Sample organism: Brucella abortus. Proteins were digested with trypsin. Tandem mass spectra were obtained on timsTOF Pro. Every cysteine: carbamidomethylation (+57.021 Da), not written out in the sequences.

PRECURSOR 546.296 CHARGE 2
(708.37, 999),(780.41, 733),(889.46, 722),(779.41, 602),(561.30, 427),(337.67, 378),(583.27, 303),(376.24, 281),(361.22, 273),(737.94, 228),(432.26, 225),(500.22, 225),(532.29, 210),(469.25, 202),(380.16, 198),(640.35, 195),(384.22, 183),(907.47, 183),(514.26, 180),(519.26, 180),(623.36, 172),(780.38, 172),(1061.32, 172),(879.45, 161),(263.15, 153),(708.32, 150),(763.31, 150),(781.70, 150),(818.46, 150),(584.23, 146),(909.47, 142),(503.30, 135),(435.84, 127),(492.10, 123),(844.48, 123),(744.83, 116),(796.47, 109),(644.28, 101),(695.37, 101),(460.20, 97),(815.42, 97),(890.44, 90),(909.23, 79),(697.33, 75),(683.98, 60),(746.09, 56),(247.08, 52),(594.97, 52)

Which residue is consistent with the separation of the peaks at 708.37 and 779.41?
Gap: 71.04 | Match: alanine (A) | Residue mass: 71.04

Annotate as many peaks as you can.
361.22 -> y3 +VSR, 432.26 -> y4 +A, 561.30 -> y5 +E, 708.37 -> y6 +F, 779.41 -> y7 +A, 907.47 -> y8 +Q, 384.22 -> b4, 889.46 -> y8-H2O, 890.44 -> y8-NH3

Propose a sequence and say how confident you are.
ALQAFEAVSR (99%)

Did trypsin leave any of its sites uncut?
No.

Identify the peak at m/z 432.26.
Ion: y4. m/z: 432.26. Corresponds to the last 4 residues (AVSR), charge 1+.

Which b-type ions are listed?
b4.

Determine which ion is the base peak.
Peak at m/z 708.37, assigned y6: the last 6 residues (FEAVSR), charge 1+.